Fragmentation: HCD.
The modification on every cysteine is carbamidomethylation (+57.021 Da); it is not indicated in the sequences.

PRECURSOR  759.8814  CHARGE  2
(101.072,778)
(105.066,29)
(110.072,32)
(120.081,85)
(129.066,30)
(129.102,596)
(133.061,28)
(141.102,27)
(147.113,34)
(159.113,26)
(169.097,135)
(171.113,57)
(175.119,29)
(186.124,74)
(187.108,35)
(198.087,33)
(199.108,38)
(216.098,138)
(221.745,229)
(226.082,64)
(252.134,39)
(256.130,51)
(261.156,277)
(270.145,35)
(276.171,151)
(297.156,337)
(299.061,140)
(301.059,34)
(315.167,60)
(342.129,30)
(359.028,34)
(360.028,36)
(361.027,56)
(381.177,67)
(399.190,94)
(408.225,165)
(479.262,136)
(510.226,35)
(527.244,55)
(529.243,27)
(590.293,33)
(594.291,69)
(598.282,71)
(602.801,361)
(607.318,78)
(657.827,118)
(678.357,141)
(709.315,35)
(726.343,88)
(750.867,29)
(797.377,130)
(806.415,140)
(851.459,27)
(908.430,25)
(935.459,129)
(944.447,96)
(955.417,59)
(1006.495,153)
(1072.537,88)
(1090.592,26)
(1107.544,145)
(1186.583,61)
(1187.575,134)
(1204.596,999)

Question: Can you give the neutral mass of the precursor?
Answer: In daltons, 1517.748, from (m/z − 1.00728) × 2.

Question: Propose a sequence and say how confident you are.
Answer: VSQPTAEQAQAFKN, probability 0.99

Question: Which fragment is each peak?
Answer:
101.072 imm. Q
120.081 imm. F
133.061 y1+
159.113 a2+
169.097 b2-H2O+
171.113 internal PT-CO
187.108 b2+
198.087 internal SQ-H2O
199.108 internal PT
216.098 internal SQ
252.134 internal PTA-H2O
261.156 y2+
270.145 internal PTA
276.171 internal FK
297.156 b3-H2O+
315.167 b3+
399.190 internal PTAE
408.225 y3+
479.262 y4+
527.244 internal PTAEQ
590.293 y5-NH3+
594.291 y11-NH3++
598.282 internal PTAEQA
602.801 y11++
607.318 y5+
657.827 y12-H2O++
678.357 y6+
806.415 y7+
935.459 y8+
1006.495 y9+
1107.544 y10+
1186.583 y11-H2O+
1187.575 y11-NH3+
1204.596 y11+